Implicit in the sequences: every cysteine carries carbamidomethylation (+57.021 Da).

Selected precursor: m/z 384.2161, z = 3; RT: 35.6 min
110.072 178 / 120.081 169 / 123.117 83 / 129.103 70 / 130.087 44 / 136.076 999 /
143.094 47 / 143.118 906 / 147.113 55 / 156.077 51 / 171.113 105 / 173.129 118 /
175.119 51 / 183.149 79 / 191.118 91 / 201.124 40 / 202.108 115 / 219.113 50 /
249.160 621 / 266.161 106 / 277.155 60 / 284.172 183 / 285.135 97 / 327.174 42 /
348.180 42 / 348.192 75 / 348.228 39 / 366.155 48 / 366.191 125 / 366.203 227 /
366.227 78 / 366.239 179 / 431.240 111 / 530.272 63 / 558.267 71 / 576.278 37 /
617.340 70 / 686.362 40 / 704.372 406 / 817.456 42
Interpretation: GLYISSVFHK
Confidence in the match: 99%
Modified residues: none | Chemical formula: C55H83N13O14 | Theoretical neutral mass: 1149.6182 Da | Precursor mass error: +7.1 ppm
Marked peaks: y1 147.113, y2 284.172, y3 431.240, y5 617.340, y6 704.372, y7 817.456, b2 171.113, y1-H2O 129.103, y1-NH3 130.087, y2-H2O 266.161, y6-H2O 686.362, a2 143.118, internal IS-CO 173.129, internal IS 201.124, internal LY-CO 249.160, internal LY 277.155, internal FH 285.135, Imm-H 110.072, Imm-F 120.081, Imm-Y 136.076

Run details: Experimental condition: material: painting ground layer (canvas). Proteins were subjected to digestion with trypsin. Instrument: Q Exactive HF; fragmentation: HCD.